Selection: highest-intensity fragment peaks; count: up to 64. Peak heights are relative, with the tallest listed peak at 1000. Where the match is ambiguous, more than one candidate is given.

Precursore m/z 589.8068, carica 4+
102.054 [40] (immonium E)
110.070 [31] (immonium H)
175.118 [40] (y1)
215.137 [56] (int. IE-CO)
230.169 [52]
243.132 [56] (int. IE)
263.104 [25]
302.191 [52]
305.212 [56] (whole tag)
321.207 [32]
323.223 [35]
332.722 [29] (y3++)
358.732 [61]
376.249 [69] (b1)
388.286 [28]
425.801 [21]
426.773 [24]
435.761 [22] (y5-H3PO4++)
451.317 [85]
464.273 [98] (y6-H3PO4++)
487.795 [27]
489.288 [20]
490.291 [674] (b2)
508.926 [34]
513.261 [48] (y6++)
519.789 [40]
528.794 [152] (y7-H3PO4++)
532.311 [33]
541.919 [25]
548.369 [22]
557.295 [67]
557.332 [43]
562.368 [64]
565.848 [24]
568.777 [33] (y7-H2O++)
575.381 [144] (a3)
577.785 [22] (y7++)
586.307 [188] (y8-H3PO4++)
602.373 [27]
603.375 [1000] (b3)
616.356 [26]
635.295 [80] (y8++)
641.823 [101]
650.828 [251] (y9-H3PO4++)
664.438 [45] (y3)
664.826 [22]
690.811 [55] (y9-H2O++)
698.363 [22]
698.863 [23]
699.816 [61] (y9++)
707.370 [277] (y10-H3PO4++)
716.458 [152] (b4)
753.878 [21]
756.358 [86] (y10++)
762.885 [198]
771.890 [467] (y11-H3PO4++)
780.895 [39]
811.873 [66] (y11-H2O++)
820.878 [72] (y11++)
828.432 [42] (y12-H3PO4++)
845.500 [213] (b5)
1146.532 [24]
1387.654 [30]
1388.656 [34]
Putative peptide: (tmtpro)-ANLIELEDEGHS(ph)GK(tmtpro)R - confident, 98%
Modifications: a TMTpro tag on the N-terminus, phosphorylation on S12 and a TMTpro tag on K14 | Molecular formula: C85[13C]14H165N24[15N]4O35P | Monoisotopic mass: 2355.2081 Da | Explained intensity: 77%

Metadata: Sample details: fraction: 7. The peptides result from digestion with trypsin. Precursors were fragmented using HCD.